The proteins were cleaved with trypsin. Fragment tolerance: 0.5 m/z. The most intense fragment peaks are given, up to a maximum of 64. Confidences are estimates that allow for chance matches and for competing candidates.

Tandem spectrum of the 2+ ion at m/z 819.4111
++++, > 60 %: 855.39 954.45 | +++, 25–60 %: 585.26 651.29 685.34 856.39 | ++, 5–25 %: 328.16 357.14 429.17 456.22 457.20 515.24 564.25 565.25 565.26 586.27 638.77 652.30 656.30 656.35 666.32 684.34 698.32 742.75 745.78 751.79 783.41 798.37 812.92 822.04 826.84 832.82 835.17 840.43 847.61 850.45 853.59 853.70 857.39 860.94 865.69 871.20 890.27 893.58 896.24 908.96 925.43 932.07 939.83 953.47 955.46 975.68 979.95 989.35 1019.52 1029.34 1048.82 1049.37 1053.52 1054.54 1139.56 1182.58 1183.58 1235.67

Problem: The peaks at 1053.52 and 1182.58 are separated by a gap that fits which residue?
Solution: The residue matching the gap of 129.06 is glutamate (E), residue mass 129.04.

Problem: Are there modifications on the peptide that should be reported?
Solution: Negative.

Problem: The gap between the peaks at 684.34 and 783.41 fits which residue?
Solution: The separation is 99.07, consistent with valine (V) at residue mass 99.07.

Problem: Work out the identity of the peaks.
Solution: 564.25 y4 | 651.29 y5 | 798.37 y6 | 855.39 y7 | 954.45 y8 | 1053.52 y9 | 1182.58 y10 | 328.16 b3 | 456.22 b4 | 585.26 b5 | 684.34 b6 | 783.41 b7 | 840.43 b8 | 666.32 b6-H2O | 656.30 a6 | 586.27 b5 isotope | 652.30 y5 isotope | 856.39 y7 isotope | 955.46 y8 isotope | 1054.54 y9 isotope | 1183.58 y10 isotope

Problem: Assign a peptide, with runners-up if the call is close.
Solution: DLVQEVVGFSPYER [confident]

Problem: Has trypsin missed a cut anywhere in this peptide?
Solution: Zero missed sites.

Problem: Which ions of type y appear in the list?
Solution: y4, y5, y6, y7, y8, y9 and y10.

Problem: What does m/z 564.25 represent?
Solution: m/z 564.25, ion y4, the last 4 residues (PYER), charge 1+.